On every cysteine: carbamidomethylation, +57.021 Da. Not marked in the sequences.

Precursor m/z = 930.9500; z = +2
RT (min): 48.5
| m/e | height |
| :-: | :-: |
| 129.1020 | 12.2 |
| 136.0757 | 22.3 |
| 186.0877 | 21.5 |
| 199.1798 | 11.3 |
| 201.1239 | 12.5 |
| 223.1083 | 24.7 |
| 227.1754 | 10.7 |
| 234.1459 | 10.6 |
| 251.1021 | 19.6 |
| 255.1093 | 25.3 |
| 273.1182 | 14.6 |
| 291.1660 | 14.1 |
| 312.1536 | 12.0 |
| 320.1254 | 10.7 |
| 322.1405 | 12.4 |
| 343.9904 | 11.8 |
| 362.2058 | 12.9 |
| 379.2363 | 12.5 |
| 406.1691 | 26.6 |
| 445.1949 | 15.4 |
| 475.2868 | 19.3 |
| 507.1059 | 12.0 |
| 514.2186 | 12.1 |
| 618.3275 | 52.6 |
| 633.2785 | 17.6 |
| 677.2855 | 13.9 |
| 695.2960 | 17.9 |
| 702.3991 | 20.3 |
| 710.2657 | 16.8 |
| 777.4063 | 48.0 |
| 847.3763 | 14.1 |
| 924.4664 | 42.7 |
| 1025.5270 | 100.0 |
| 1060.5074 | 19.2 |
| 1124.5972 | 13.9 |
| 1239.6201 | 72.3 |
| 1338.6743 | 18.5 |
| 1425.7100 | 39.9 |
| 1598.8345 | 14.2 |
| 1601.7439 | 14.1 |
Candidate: GQSYSVN[+0.9840]VTFTSNIQSK (secure, 99%)
Modified residues: deamidation on N7
Molecular formula: C80H125N21O30
Precursor mass error: -2.5 ppm
Matched intensity: 59%
From protein: NPC intracellular cholesterol transporter 2 (NPC2, P61916)
Protein positions: 52-68
Protein's organism: Homo sapiens
Precursor neutral mass: 1859.885 Da
Residues the ladder does not order: G1-Q2, T11-N13, S16-K17
Peak annotations: y2 234.1459; y3 362.2058; y4 475.2868; y7 777.4063; y8 924.4664; y9 1025.5270; y10 1124.5972; y11 1239.6201; y12 1338.6743; y13 1425.7100; b2 186.0877; b3 273.1182; y1-H2O 129.1020; b3-H2O 255.1093; internal VT 201.1239; internal SY-CO 223.1083; internal SY 251.1021; immonium Y 136.0757

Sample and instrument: Sample organism: Homo sapiens. Proteolysis was carried out with trypsin. Ion dissociation was performed by HCD.